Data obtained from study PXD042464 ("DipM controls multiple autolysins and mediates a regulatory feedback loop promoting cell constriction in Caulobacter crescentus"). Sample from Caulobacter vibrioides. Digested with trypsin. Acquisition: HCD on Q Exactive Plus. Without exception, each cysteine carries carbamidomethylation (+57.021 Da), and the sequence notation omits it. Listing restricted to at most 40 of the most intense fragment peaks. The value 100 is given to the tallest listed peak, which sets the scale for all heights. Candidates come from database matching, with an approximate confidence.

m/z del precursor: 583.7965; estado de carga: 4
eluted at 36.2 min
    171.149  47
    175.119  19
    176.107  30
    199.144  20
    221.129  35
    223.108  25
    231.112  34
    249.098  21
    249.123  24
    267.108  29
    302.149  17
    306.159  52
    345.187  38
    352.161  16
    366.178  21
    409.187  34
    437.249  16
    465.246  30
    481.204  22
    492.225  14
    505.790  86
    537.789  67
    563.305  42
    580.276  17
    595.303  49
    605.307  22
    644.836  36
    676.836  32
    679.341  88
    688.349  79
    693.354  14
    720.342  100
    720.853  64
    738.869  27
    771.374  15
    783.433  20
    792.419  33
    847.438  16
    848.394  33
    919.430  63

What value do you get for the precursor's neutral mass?
Mass (neutral) 2331.157 Da, computed as (m/z − 1.00728) × 4.

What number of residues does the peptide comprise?
20 residues long.

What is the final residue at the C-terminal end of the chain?
Arginine, written R.

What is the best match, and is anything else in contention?
1. VVEHVDITSYDARPIIDSM(ox)R - 0.99

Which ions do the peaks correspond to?
a2 (171.149), y1 (175.119), b2 (199.144), y3-CH4SO (345.187), int. HVD (352.161), int. VEH (366.178), y3 (409.187), a4 (437.249), b4 (465.246), int. EHVD (481.204), y9-CH4SO²⁺ (505.790), y9²⁺ (537.789), y10-CH4SO²⁺ (563.305), y10²⁺ (595.303), y11-CH4SO²⁺ (644.836), y11²⁺ (676.836), b6 (679.341), y7-CH4SO (783.433), b7 (792.419), y7 (847.438)
Another precursor seems to contribute: FTAQDIADMR, charge 2, m/z 584.28; its peaks: b2 (249.123), y2 (306.159), y4 (492.225), y5 (605.307), y7 (848.394), y8 (919.430)